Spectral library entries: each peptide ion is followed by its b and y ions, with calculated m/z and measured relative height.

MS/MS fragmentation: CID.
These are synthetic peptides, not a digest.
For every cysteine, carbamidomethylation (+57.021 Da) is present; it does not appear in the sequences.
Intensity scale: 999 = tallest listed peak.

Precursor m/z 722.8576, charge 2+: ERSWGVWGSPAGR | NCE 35
286.1510 [50] "b2" / 303.1775 [20] "y3" / 373.1830 [30] "b3" / 400.2303 [90] "y4" / 487.2623 [40] "y5" / 544.2838 [140] "y6" / 559.2623 [20] "b4" / 571.7725 [20] "b10++"
616.2838 [30] "b5" / 635.8018 [20] "b12++" / 658.3364 [999] "y12++" / 715.3522 [220] "b6" / 730.3631 [200] "y7" / 829.4315 [50] "y8" / 886.4530 [130] "y9" / 901.4315 [80] "b7"
958.4530 [40] "b8" / 1045.4850 [110] "b9" / 1072.5323 [90] "y10" / 1142.5377 [20] "b10" / 1159.5643 [200] "y11" / 1213.5748 [20] "b11" / 1270.5963 [70] "b12"

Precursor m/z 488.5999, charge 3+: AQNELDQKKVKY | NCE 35
182.0812 [31] "y1" / 200.1030 [219] "b2" / 310.1761 [31] "y2" / 314.1459 [16] "b3" / 397.2502 [234] "y6++" / 409.2445 [31] "y3" / 443.1885 [31] "b4" / 454.7636 [78] "y7++"
511.3057 [265] "y8++" / 537.3395 [31] "y4" / 575.8270 [156] "y9++" / 632.8484 [999] "y10++" / 641.8593 [219] "b11++" / 671.2995 [78] "b6" / 696.8777 [94] "y11++" / 793.4930 [16] "y6"

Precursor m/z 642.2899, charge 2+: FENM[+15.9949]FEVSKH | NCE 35
277.1183 [240] "b2" / 284.1717 [60] "y2" / 371.2037 [260] "y3" / 391.1612 [140] "b3" / 447.2129 [60] "y7++" / 470.2722 [380] "y4" / 504.2344 [999] "y8++" / 538.1966 [240] "b4"
564.7551 [60] "b9++" / 568.7557 [400] "y9++" / 599.3148 [280] "y5" / 685.2650 [80] "b5" / 746.3832 [400] "y6" / 814.3076 [160] "b6" / 893.4186 [180] "y7" / 913.3760 [260] "b7"
1000.4081 [160] "b8" / 1007.4615 [360] "y8" / 1128.5031 [519] "b9" / 1136.5040 [40] "y9"